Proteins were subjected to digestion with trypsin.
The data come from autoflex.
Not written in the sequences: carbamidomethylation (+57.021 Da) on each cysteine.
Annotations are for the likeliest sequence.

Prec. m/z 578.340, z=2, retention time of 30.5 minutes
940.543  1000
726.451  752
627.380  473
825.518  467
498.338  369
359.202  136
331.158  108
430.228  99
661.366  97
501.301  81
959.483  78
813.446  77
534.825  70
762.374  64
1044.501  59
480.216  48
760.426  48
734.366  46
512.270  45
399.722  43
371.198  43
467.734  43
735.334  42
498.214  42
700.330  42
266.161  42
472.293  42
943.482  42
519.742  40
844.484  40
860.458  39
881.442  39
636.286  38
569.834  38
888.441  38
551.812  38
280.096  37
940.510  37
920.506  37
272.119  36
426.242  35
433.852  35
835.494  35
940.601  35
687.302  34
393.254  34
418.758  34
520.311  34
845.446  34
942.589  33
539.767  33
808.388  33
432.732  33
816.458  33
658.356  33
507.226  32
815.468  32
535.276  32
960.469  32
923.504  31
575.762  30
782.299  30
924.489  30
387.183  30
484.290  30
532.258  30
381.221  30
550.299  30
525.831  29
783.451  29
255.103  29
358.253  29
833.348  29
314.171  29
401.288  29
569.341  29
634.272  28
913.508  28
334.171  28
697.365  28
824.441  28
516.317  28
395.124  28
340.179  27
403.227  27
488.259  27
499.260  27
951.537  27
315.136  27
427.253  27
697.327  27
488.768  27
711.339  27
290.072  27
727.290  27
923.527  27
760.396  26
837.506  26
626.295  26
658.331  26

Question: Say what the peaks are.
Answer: y_3 +LLR = 401.288; y_4 +P = 498.338; y_5 +E = 627.380; y_6 +V = 726.451; y_7 +V = 825.518; y_8 +D = 940.543; y_9^2 +K = 534.825; b_3 +SKD = 331.158; b_4 +V = 430.228; b_6 +VE = 658.331; y_8-17 = 923.527; b_5-17 = 512.270; parent-18^2 = 569.341; parent-17^2 = 569.834; int DVV = 314.171

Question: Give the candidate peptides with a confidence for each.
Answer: SKDVVEPLLR
Certainty: 0.99